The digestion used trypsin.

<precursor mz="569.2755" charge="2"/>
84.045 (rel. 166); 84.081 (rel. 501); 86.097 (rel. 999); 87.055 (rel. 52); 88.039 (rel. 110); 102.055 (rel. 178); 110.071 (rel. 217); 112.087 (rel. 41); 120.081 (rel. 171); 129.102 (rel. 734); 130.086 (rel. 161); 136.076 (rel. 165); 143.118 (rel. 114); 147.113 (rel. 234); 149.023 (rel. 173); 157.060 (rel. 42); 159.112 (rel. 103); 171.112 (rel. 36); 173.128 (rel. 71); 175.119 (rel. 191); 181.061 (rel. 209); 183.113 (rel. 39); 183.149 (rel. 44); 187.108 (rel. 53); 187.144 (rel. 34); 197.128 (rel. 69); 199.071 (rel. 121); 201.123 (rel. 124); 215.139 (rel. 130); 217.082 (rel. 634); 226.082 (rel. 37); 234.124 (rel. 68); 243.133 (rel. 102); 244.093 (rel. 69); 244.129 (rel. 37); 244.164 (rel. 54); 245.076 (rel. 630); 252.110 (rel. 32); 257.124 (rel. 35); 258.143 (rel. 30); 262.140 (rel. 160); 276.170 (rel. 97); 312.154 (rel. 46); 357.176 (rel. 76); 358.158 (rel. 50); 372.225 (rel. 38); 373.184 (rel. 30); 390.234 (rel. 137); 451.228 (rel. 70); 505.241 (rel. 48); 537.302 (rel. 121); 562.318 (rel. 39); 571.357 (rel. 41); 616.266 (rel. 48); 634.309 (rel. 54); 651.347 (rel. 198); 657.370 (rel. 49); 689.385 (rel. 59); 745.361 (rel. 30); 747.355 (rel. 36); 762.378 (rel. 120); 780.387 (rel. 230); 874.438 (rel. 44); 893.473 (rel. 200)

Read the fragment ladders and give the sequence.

The precursor sits at m/z 569.2755 with charge 2+, so the neutral mass is 1136.536 Da.

From a start of water plus a proton (19.018), the y ions read from the C-terminal end:
y1 147.113: +128.095 = K
y2 262.140: +115.027 = D
y3 390.234: +128.094 = K
y4 537.302: +147.068 = F
y5 651.347: +114.045 = N
y6 780.387: +129.040 = E
y7 893.473: +113.086 = L/I
Subtract the last y ion from the whole peptide (MH+): 244.07 = a gap that could be D + E, or M(+15.99) + P

Start at 1.007 (a proton) and follow the b series from the N-terminus:
b2 245.076: +244.069 = a gap that could be D + E, or M(+15.99) + P
b3 358.158: +113.082 = L/I

Sequence with mass gaps: (244.069 Da)LENFKDK. I and L are not distinguished.

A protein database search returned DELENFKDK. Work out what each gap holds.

244.069 = DE (calculated 244.070)
Its calculated mass is 1136.535 Da, and the precursor gives 1136.536.

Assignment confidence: secure
Peak annotations: 147.113: y1; 262.140: y2; 390.234: y3; 537.302: y4; 651.347: y5; 780.387: y6; 893.473: y7; 245.076: b2; 358.158: b3; 129.102: y1-H2O; 130.086: y1-NH3; 244.129: y2-H2O; 372.225: y3-H2O; 762.378: y6-H2O; 88.039: a1; 217.082: a2; 215.139: internal-EL-CO; 226.082: internal-EN-H2O; 243.133: internal-EL; 244.093: internal-EN; 276.170: internal-FK; 357.176: internal-LEN; 505.241: internal-NFKD; 84.045: imm(E-H2O); 84.081: imm(K-NH3); 86.097: imm(L/I); 87.055: imm(N); 102.055: imm(E); 120.081: imm(F)